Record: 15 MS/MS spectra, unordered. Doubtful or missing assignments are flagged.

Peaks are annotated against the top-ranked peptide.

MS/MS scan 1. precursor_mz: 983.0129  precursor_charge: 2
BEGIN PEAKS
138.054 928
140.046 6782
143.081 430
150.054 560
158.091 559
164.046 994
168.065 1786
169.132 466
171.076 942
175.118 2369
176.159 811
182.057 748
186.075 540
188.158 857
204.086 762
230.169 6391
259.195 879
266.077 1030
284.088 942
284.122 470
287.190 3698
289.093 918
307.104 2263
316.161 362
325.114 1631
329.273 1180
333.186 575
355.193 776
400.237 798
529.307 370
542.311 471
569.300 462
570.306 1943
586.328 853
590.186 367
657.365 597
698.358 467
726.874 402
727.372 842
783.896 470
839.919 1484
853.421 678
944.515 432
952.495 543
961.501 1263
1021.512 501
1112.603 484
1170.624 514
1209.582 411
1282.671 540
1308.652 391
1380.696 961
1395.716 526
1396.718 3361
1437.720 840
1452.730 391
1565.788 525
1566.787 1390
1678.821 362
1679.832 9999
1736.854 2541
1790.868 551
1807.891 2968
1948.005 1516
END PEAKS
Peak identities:
- y1 +R, 175.118
- y3 +GT, 333.186
- y5 +PV, 529.307
- y6 +G, 586.328
- y7 +A, 657.365
- y10 +STV, 944.515
- y12 +PA, 1112.603
- y14 +P[+15.9949]G, 1282.671
- y15 +P[+15.9949], 1395.716
- y15++, 698.358
- y16 +G, 1452.730
- y16++, 726.874
- y17 +P[+15.9949], 1565.788
- y18 +P[+15.9949], 1678.821
- y18++, 839.919
- b1 +[+229.1629]-G, 287.190
- b2 +P[+15.9949], 400.237
- b4 +P[+15.9949]G, 570.306
- b7 +P[+15.9949]P[+15.9949]G, 853.421
- b9 +PA, 1021.512
- b11 +ST, 1209.582
- b12 +V, 1308.652
- y1-NH3, 158.091
- y3-NH3, 316.161
- y6-NH3, 569.300
- a1, 259.195
- a4, 542.311
- P[+15.9949]P[+15.9949]G internal, 284.122
- tag ion, 230.169
Top hit: [+229.1629]-GP[+15.9949]P[+15.9949]GP[+15.9949]P[+15.9949]GPASTVAGPVGTR (75%); alternatively other (25%)

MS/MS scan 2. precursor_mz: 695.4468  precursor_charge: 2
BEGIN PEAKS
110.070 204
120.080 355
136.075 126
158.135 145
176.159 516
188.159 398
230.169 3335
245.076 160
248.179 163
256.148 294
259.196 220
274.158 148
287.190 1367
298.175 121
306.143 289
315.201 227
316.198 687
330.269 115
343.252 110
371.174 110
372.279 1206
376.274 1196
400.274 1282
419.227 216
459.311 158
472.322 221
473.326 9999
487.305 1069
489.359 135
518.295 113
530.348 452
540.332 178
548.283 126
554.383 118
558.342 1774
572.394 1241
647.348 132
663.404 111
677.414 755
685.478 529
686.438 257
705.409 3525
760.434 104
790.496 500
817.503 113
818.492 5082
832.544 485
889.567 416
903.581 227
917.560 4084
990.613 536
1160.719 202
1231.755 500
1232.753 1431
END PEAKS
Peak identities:
- y1 +K[+229.1629], 376.274
- y2 +P, 473.326
- y3 +V, 572.394
- y4 +L, 685.478
- y5 +F, 832.544
- y6 +A, 903.581
- y7 +S, 990.613
- b1 +[+229.1629]-G, 287.190
- b2 +I, 400.274
- b3 +S, 487.305
- b4 +A, 558.342
- b5 +F, 705.409
- b6 +L, 818.492
- b7 +V, 917.560
- y3-H2O, 554.383
- b4-H2O, 540.332
- a1, 259.196
- a2, 372.279
- a3, 459.311
- a4, 530.348
- a5, 677.414
- a6, 790.496
- a7, 889.567
- prec-H2O++, 686.438
- SAF internal, 306.143
- ISAF internal, 419.227
- imm. F, 120.080
- tag ion, 230.169
Top hit: [+229.1629]-GISAFLVPK[+229.1629] (99%)
Chemical formula: C61[13C]8H114N12[15N]2O15
Order not shown by the fragments: none

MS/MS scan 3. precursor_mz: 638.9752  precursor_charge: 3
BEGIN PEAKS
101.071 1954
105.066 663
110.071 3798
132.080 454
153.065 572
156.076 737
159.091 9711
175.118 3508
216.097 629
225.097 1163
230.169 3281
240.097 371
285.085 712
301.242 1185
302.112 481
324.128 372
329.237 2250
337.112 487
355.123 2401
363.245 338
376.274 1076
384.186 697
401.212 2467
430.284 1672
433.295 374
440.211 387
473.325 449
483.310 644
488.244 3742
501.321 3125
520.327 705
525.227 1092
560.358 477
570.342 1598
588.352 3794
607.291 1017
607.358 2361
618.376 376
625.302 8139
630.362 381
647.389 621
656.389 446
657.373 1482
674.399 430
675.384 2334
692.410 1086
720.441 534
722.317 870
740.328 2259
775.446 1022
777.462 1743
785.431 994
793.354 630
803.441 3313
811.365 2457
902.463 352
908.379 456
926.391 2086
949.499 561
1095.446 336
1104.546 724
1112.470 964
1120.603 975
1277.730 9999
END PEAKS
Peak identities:
- y1 +R, 175.118
- y3 +PE, 401.212
- y4 +S, 488.244
- y5 +H, 625.302
- y6 +N[+0.9840], 740.328
- y7 +A, 811.365
- y8 +D, 926.391
- y9 +W, 1112.470
- b1 +[+229.1629]-V, 329.237
- b2 +T, 430.284
- b3 +A, 501.321
- b4 +S, 588.352
- b5 +S, 675.384
- b6 +Q, 803.441
- b8 +WD, 1104.546
- y3-NH3, 384.186
- y5-H2O, 607.291
- y6-H2O, 722.317
- y7-H2O, 793.354
- y8-H2O, 908.379
- y9-NH3, 1095.446
- b3-H2O, 483.310
- b4-H2O, 570.342
- b5-H2O, 657.373
- b6-H2O, 785.431
- a1, 301.242
- a3, 473.325
- a4, 560.358
- a5, 647.389
- a6, 775.446
- SQ internal, 216.097
- HS internal, 225.097
- WD internal, 302.112
- AN[+0.9840]H internal, 324.128
- imm. Q, 101.071
- imm. H, 110.071
- imm. W, 159.091
- tag ion, 230.169
Top hit: [+229.1629]-VTASSQWDAN[+0.9840]HSPER (99%)
Chemical formula: C78[13C]4H124N23[15N]O29
Order not shown by the fragments: P13-E14

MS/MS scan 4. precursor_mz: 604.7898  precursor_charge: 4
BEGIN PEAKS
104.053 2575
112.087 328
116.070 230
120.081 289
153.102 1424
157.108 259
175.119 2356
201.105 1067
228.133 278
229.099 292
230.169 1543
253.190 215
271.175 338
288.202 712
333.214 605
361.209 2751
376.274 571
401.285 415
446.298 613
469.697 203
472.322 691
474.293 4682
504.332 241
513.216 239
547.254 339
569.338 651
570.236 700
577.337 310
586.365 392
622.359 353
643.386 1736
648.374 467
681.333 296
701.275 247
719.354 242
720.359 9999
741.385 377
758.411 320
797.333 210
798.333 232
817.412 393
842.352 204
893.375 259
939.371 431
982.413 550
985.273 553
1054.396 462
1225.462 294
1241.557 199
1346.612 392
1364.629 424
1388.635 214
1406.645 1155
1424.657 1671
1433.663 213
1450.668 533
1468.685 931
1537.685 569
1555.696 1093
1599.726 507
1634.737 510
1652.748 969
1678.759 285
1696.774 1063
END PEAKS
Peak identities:
- y1 +R, 175.119
- y2 +L, 288.202
- y3 +I, 401.285
- y4 +A, 472.322
- y5 +N, 586.365
- y6 +G, 643.386
- y11, 1241.557
- y14 +GGI, 1468.685
- y15 +M, 1599.726
- y16 +P, 1696.774
- b1 +[+229.1629]-M, 361.209
- b2 +L, 474.293
- b4 +MD, 720.359
- b5 +P, 817.412
- y1-H2O, 157.108
- y2-NH3, 271.175
- y5-NH3, 569.338
- y8-NH3, 893.375
- y14-H2O, 1450.668
- y16-H2O, 1678.759
- a1, 333.214
- a2, 446.298
- a3, 577.337
- PM-CO internal, 201.105
- GGI internal, 228.133
- PM internal, 229.099
- imm. M, 104.053
- imm. R-NH3, 112.087
- tag ion, 230.169
Top hit: [+229.1629]-MLMDPMGGIVMTNDGNAILR and a calcium ion in place of two protons (+37.947 Da), position not fixed by the fragments (90%)

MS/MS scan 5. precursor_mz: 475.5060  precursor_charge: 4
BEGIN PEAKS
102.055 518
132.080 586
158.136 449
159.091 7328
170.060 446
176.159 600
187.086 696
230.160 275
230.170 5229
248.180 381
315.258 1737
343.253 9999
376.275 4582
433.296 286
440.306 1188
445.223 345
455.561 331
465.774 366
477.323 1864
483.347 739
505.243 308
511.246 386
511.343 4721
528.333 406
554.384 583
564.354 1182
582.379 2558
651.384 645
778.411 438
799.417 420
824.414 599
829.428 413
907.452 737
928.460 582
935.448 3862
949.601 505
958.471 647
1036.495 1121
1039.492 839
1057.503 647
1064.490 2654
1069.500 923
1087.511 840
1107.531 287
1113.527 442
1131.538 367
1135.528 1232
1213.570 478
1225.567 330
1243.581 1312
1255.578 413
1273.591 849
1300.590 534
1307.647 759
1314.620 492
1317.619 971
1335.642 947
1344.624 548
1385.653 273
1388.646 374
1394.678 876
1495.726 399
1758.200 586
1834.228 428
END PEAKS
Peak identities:
- y1 +K[+229.1629], 376.275
- y2 +T, 477.323
- y3 +S, 564.354
- y4 +S, 651.384
- y8, 1131.538
- y9 +W, 1317.619
- y10 +A, 1388.646
- b1 +[+229.1629]-I, 343.253
- b2 +P, 440.306
- b3 +A, 511.343
- b4 +A, 582.379
- b6 +WE[+37.9559], 935.448
- b7 +E, 1064.490
- b8 +A, 1135.528
- b10 +LS, 1335.642
- y2-H2O++, 230.160
- y8-H2O, 1113.527
- y9-NH3, 1300.590
- a1, 315.258
- a3, 483.347
- a4, 554.384
- a7, 1036.495
- a8, 1107.531
- a10, 1307.647
- imm. E, 102.055
- imm. W, 159.091
- tag ion, 230.170
Top hit: [+229.1629]-IPAAWEEALSSTK[+229.1629], carrying a potassium ion in place of a proton (+37.956 Da) at an undetermined site (90%)

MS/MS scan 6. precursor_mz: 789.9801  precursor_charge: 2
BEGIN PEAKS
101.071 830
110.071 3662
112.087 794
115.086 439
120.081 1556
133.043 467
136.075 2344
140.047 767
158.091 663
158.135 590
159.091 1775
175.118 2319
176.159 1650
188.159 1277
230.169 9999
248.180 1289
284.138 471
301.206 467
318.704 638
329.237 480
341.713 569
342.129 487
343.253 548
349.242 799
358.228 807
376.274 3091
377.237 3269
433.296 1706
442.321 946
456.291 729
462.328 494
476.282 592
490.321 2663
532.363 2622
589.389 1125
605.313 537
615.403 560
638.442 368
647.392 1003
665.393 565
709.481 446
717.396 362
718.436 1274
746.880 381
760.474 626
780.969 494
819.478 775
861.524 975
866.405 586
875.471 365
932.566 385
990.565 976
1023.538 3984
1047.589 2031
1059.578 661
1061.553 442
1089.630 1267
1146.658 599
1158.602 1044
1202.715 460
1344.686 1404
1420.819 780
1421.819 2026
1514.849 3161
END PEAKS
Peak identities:
- y1 +K[+229.1629], 376.274
- y2 +G, 433.296
- y3 +V, 532.363
- y4 +D, 647.392
- y5 +L, 760.474
- y6 +T, 861.524
- y8 +ID, 1089.630
- y9 +I, 1202.715
- b1 +[+229.1629]-F, 377.237
- b2 +I, 490.321
- b4 +ID, 718.436
- b5 +T, 819.478
- b6 +L, 932.566
- b7 +D, 1047.589
- b8 +V, 1146.658
- a1, 349.242
- a2, 462.328
- prec-H2O++, 780.969
- imm. F, 120.081
- tag ion, 230.169
Top hit: [+229.1629]-FIIDTLDVGK[+229.1629] (75%); alternatively other (25%)

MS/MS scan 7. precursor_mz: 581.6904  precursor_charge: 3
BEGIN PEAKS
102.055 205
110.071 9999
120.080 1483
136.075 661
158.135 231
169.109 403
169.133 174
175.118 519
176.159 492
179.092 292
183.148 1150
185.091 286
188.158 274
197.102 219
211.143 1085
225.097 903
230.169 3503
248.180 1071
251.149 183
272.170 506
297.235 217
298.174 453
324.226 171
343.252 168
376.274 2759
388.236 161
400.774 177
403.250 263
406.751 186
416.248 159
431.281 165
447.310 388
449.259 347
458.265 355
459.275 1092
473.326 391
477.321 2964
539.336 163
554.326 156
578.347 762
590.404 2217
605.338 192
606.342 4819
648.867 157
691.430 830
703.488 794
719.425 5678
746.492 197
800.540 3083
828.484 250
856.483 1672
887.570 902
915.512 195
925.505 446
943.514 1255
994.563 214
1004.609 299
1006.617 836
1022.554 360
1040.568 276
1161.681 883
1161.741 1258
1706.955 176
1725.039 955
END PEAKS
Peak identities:
- y1 +K[+229.1629], 376.274
- y2 +T, 477.321
- y3 +I, 590.404
- y4 +L, 703.488
- y5 +P, 800.540
- y5++, 400.774
- y6 +S, 887.570
- b2 +[+229.1629]-GT, 388.236
- b3 +A, 459.275
- b4 +F, 606.342
- b5 +I, 719.425
- b6 +H, 856.483
- b7 +S, 943.514
- b8 +P, 1040.568
- y7-H2O, 1006.617
- b7-H2O, 925.505
- b8-H2O, 1022.554
- a3, 431.281
- a4, 578.347
- a5, 691.430
- a6, 828.484
- PL-CO internal, 183.148
- SP internal, 185.091
- HS-CO internal, 197.102
- PL internal, 211.143
- HS internal, 225.097
- IH internal, 251.149
- SPL internal, 298.174
- PLI internal, 324.226
- imm. H, 110.071
- imm. F, 120.080
- tag ion, 230.169
Top hit: [+229.1629]-GTAFIHSPLITK[+229.1629] (99%)
Chemical formula: C76[13C]8H137N17[15N]2O20
Order not shown by the fragments: G1-T2

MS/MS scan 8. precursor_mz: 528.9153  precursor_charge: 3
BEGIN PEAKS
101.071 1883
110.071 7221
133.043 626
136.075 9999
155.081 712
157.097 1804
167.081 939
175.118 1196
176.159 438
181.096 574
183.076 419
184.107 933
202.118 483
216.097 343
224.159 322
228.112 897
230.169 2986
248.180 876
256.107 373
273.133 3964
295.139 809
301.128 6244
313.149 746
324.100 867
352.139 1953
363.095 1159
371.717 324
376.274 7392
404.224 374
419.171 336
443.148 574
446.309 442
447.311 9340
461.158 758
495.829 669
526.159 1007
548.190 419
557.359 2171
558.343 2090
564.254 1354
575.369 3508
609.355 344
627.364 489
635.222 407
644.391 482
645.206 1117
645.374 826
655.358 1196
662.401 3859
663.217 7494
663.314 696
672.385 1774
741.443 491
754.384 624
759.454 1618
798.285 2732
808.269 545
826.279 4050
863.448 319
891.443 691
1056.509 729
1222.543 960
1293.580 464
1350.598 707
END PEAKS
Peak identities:
- y1 +K[+229.1629], 376.274
- y2 +A, 447.311
- y2++, 224.159
- y3 +Q, 575.369
- y4 +S, 662.401
- y5 +P, 759.454
- b2 +HY, 301.128
- b3 +C[+57.0215], 461.158
- b4 +S, 548.190
- b5 +D, 663.217
- b6 +Y, 826.279
- y3-H2O, 557.359
- y3-NH3, 558.343
- y4-H2O, 644.391
- y4-NH3, 645.374
- y5-H2O, 741.443
- y5-NH3++, 371.717
- b3-H2O, 443.148
- b5-H2O, 645.206
- b6-H2O, 808.269
- a2, 273.133
- a5, 635.222
- a6, 798.285
- SQ internal, 216.097
- PSQ-H2O internal, 295.139
- PSQ internal, 313.149
- YC[+57.0215] internal, 324.100
- C[+57.0215]SD internal, 363.095
- YC[+57.0215]SD internal, 526.159
- imm. Q, 101.071
- imm. H, 110.071
- imm. C(cam), 133.043
- imm. Y, 136.075
- tag ion, 230.169
Top hit: HYC[+57.0215]SDYPSQAK[+229.1629] (99%)
Chemical formula: C66[13C]4H102N17[15N]O22S
Order not shown by the fragments: H1-Y2

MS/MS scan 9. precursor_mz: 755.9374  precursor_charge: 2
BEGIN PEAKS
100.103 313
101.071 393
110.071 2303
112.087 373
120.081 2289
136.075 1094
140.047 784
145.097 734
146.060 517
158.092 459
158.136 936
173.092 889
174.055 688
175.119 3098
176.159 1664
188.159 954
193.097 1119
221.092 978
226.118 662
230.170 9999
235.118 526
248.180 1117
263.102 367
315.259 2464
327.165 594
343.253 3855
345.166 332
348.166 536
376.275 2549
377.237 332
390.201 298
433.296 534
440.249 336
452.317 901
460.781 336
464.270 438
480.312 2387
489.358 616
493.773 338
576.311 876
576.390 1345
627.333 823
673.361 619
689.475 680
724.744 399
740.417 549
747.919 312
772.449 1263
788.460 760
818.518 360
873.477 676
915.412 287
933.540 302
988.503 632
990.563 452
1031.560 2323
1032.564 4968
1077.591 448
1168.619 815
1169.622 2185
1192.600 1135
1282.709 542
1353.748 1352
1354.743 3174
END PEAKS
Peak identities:
- y1 +R, 175.119
- y9, 1031.560
- y10 +H, 1168.619
- b1 +[+229.1629]-I, 343.253
- b2 +H, 480.312
- y1-NH3, 158.092
- y2-NH3, 348.166
- b5-H2O, 788.460
- a1, 315.259
- a2, 452.317
- PQT internal, 327.165
- PQTI internal, 440.249
- imm. Q, 101.071
- imm. H, 110.071
- imm. R-NH3, 112.087
- tag ion, 230.170
Top hit: [+229.1629]-IHPQTIVAGW[+3.9949]R (40%); alternatively other (60%)

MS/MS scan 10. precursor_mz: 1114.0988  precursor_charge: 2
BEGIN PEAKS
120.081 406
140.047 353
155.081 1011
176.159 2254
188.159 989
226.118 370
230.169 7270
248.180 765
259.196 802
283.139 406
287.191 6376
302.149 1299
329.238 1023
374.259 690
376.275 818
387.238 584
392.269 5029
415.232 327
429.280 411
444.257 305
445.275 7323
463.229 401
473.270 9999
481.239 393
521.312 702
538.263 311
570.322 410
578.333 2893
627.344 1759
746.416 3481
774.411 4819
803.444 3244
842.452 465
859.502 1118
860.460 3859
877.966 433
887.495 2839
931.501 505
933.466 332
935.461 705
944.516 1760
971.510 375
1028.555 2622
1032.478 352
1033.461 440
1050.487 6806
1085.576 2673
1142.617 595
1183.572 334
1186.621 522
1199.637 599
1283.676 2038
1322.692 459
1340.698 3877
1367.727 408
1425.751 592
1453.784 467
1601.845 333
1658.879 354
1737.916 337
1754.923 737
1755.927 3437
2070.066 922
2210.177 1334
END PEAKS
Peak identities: no ion series assigned
Top hit: unidentified

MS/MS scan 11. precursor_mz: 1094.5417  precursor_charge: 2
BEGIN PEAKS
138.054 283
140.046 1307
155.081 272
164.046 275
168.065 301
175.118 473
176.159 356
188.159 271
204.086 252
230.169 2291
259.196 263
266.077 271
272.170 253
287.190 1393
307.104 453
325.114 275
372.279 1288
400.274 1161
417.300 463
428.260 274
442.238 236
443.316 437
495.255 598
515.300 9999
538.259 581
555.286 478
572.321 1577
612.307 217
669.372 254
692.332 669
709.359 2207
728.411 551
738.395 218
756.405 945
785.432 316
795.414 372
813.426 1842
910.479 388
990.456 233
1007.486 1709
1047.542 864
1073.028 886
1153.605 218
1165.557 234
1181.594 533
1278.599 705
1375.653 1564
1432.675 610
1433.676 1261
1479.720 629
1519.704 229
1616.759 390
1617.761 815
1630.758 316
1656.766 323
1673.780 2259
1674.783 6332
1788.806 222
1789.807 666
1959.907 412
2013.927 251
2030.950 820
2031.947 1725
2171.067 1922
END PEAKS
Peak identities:
- y1 +R, 175.118
- y2 +P, 272.170
- y4 +P[+15.9949]G, 442.238
- y5 +P[+15.9949], 555.286
- y6 +G, 612.307
- y7 +P, 709.359
- y10 +P[+15.9949]GQ, 1007.486
- y12 +GT, 1165.557
- y13 +P[+15.9949], 1278.599
- y14 +P, 1375.653
- y15 +G, 1432.675
- y16 +S, 1519.704
- y17 +P, 1616.759
- y18 +G, 1673.780
- y19 +D, 1788.806
- b1 +[+229.1629]-G, 287.190
- b2 +L, 400.274
- b3 +D, 515.300
- b4 +G, 572.321
- b5 +P, 669.372
- b6 +S, 756.405
- b7 +G, 813.426
- b8 +P, 910.479
- b11 +P[+15.9949]GT, 1181.594
- b14 +P[+15.9949]GQ, 1479.720
- y5-NH3, 538.259
- y7-NH3, 692.332
- y10-NH3, 990.456
- y18-NH3, 1656.766
- b6-H2O, 738.395
- b7-H2O, 795.414
- a1, 259.196
- a2, 372.279
- a6, 728.411
- a7, 785.432
- a11, 1153.605
- GP internal, 155.081
- tag ion, 230.169
Top hit: [+229.1629]-GLDGPSGPP[+15.9949]GTP[+15.9949]GQPGP[+15.9949]P[+15.9949]GPR (75%); alternatively other (25%)

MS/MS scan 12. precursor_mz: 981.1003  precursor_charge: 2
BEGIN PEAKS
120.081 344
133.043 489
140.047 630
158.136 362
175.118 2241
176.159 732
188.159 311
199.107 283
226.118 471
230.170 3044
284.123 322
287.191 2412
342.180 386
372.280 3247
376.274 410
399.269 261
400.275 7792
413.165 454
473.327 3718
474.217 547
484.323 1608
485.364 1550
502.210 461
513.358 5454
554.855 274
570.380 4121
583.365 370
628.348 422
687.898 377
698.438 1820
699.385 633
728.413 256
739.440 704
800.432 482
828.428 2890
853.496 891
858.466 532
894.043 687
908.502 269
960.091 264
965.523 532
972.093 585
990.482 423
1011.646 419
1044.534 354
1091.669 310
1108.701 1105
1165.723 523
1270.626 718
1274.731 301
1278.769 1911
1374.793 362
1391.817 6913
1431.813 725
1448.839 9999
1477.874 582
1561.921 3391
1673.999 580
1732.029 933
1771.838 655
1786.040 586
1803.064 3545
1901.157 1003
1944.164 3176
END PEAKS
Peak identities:
- y1 +R, 175.118
- y4 +PVI, 484.323
- y7 +P[+15.9949]GK[+229.1629], 1011.646
- y8 +P, 1108.701
- y8++, 554.855
- y9 +G, 1165.723
- y9++, 583.365
- y10 +P[+15.9949], 1278.769
- y11 +P[+15.9949], 1391.817
- y12 +G, 1448.839
- y13 +I, 1561.921
- b1 +[+229.1629]-G, 287.191
- b2 +L, 400.275
- b3 +I, 513.358
- b4 +G, 570.380
- b7 +P[+15.9949]P[+15.9949]G, 853.496
- b11, 1477.874
- b11++, 739.440
- b13 +PV, 1673.999
- b14++ +I, 894.043
- y8-NH3, 1091.669
- y11-NH3, 1374.793
- y11-NH3++, 687.898
- y12-NH3, 1431.813
- a2, 372.280
- a3, 485.364
- prec-H2O++, 972.093
- GP[+15.9949]P[+15.9949] internal, 284.123
- tag ion, 230.170
Top hit: [+229.1629]-GLIGP[+15.9949]P[+15.9949]GPP[+15.9949]GK[+229.1629]PVIR (75%); alternatively other (25%)

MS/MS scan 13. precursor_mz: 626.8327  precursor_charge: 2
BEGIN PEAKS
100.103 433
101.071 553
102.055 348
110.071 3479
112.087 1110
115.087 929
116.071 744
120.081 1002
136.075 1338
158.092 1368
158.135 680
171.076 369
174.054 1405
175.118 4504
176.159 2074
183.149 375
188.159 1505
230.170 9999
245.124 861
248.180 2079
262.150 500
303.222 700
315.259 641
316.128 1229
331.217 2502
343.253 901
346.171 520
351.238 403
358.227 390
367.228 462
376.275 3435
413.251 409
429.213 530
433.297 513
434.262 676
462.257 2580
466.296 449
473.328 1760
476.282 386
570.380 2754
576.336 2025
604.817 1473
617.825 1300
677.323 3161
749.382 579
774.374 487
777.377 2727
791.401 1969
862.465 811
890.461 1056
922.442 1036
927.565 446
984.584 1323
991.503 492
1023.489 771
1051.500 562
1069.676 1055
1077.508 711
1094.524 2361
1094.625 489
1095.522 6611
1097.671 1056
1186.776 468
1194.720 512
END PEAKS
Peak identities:
- y1 +R, 175.118
- y2 +S, 262.150
- y4 +LT, 476.282
- y6 +PW[+31.9898], 791.401
- y7 +M, 922.442
- b1 +[+229.1629]-T, 331.217
- b2 +M, 462.257
- b4 +PW[+31.9898], 777.377
- b5 +L, 890.461
- b6 +T, 991.503
- y1-NH3, 158.092
- y2-NH3, 245.124
- y3-NH3, 346.171
- y5-NH3, 677.323
- y6-NH3, 774.374
- a1, 303.222
- a2, 434.262
- a4, 749.382
- a5, 862.465
- prec-H2O++, 617.825
- PW[+31.9898]L internal, 429.213
- imm. R-NH3, 112.087
- tag ion, 230.170
Top hit: [+229.1629]-TMPW[+31.9898]LTSR (90%)
Chemical formula: C52[13C]4H90N13[15N]O16S
Order not shown by the fragments: P3-W4

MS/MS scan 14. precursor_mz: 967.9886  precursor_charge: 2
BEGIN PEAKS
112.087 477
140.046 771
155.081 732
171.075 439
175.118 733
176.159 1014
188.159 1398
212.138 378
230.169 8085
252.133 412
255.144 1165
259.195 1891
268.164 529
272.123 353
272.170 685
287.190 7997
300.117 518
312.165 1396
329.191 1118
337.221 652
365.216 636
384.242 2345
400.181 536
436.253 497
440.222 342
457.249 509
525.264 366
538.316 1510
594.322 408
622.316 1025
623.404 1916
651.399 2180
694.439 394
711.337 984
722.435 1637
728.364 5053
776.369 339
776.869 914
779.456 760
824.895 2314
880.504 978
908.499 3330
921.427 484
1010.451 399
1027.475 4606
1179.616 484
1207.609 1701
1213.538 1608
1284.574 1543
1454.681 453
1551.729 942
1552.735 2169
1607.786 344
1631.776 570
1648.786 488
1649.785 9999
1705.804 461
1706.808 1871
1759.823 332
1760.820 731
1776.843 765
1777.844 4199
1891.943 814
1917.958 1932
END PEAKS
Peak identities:
- y1 +R, 175.118
- y2 +P, 272.170
- y3 +G, 329.191
- y4 +Q, 457.249
- y7 +P[+15.9949]GT, 728.364
- y10 +P[+15.9949]GE, 1027.475
- y12 +GE, 1213.538
- y13 +A, 1284.574
- y15 +GL, 1454.681
- y16 +P, 1551.729
- y16++, 776.369
- y17 +P, 1648.786
- y17++, 824.895
- b1 +[+229.1629]-G, 287.190
- b2 +P, 384.242
- b4 +PG, 538.316
- b5 +L, 651.399
- b6 +A, 722.435
- b7 +G, 779.456
- b8 +E, 908.499
- b11 +P[+15.9949]GE, 1207.609
- y2-NH3, 255.144
- y3-NH3, 312.165
- y4-NH3, 440.222
- y7-NH3, 711.337
- y10-NH3, 1010.451
- a1, 259.195
- a5, 623.404
- a6, 694.439
- a8, 880.504
- a11, 1179.616
- PG internal, 155.081
- P[+15.9949]G internal, 171.075
- PPG internal, 252.133
- PGL internal, 268.164
- P[+15.9949]GT internal, 272.123
- GEP[+15.9949] internal, 300.117
- PPGL internal, 365.216
- P[+15.9949]GTQ internal, 400.181
- PPGLA internal, 436.253
- PGLAGE internal, 525.264
- imm. R-NH3, 112.087
- tag ion, 230.169
Top hit: [+229.1629]-GPPGLAGEP[+15.9949]GEP[+15.9949]GTQGPR (70%); alternatively other (30%)

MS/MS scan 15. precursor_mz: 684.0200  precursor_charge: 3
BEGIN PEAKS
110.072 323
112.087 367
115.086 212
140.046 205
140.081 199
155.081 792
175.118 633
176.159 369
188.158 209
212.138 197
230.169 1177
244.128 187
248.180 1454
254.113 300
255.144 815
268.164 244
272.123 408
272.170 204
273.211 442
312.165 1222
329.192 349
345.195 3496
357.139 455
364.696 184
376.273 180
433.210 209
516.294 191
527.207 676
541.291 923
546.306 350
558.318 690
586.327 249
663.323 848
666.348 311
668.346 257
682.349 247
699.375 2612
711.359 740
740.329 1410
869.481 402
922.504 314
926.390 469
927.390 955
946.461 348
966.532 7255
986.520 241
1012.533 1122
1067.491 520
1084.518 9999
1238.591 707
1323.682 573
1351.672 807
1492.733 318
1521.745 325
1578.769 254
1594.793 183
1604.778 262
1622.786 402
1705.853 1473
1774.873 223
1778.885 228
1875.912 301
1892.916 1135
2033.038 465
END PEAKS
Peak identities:
- y1 +R, 175.118
- y2 +P, 272.170
- y3 +G, 329.192
- y6 +GTV, 586.327
- y7 +P[+15.9949], 699.375
- y9 +GL, 869.481
- y10 +P, 966.532
- y16, 1492.733
- y18 +GR, 1705.853
- b1 +[+229.1629]-D, 345.195
- b3 +GR, 558.318
- b5++ +P[+15.9949]G, 364.696
- b9, 1084.518
- b11 +PG, 1238.591
- b12 +L, 1351.672
- b14 +P[+15.9949]G, 1521.745
- b15 +T, 1622.786
- b17 +VG, 1778.885
- y2-NH3, 255.144
- y3-NH3, 312.165
- y7-NH3, 682.349
- b5-NH3, 711.359
- b9-NH3, 1067.491
- b15-H2O, 1604.778
- a12, 1323.682
- a15, 1594.793
- GP internal, 155.081
- P[+15.9949]GT-H2O internal, 254.113
- PGL internal, 268.164
- P[+15.9949]GT internal, 272.123
- PSGD internal, 357.139
- P[+15.9949]GPSGD internal, 527.207
- imm. R-NH3, 112.087
- tag ion, 230.169
Top hit: [+229.1629]-DGRP[+15.9949]GPSGDPGLP[+15.9949]GTVGPR (75%); alternatively other (25%)

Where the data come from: The biological source of the sample is Nematostella vectensis. The digestion used trypsin. Instrument: Q Exactive.